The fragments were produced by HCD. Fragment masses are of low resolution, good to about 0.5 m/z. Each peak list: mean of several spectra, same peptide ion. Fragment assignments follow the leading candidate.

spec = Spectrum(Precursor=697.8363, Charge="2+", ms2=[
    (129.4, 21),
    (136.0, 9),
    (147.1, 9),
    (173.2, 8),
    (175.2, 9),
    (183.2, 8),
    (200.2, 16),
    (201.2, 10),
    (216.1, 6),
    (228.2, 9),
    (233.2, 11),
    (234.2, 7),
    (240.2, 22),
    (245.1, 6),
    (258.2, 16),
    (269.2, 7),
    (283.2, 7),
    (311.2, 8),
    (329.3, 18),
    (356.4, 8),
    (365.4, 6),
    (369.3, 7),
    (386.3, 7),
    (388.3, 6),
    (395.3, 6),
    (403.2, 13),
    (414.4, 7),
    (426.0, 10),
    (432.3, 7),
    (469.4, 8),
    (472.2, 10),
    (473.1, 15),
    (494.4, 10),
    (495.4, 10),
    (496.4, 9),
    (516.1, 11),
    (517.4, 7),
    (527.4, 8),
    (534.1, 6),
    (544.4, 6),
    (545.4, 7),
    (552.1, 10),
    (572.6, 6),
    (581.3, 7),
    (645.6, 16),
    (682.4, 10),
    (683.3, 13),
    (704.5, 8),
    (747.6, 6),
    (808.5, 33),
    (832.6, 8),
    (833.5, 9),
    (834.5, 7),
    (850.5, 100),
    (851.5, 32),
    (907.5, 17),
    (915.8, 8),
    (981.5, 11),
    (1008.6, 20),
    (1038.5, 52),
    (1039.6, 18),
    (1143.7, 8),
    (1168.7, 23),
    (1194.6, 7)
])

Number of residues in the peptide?
Number of residues: 14.

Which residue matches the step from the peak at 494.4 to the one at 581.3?
Gap: 86.9 | Match: serine (S) | Residue mass: 87.0

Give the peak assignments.
- 147.1: y1 +K
- 494.4: y4 +SME
- 581.3: y5 +S
- 682.4: y6 +T
- 850.5: y8 +PA
- 426.0: y8^2
- 981.5: y9 +M
- 1038.5: y10 +G
- 1194.6: y12 +GV
- 201.2: b2 +LS
- 258.2: b3 +G
- 414.4: b5 +VG
- 545.4: b6 +M
- 832.6: y8-H2O
- 833.5: y8-NH3
- 183.2: b2-H2O
- 240.2: b3-H2O
- 527.4: b6-H2O
- 173.2: a2
- 329.3: a4
- 386.3: a5
- 851.5: y8+i
- 1039.6: y10+i

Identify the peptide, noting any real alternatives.
LSGVGMPATSSMEK [0.99]

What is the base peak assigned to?
Identity of m/z 850.5: y8 - the last 8 residues (PATSSMEK), charge 1+.

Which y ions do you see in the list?
y1, y4, y5, y6, y8, y9, y10 and y12.

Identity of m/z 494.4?
m/z 494.4 represents y4, namely the last 4 residues (SMEK), charge 1+.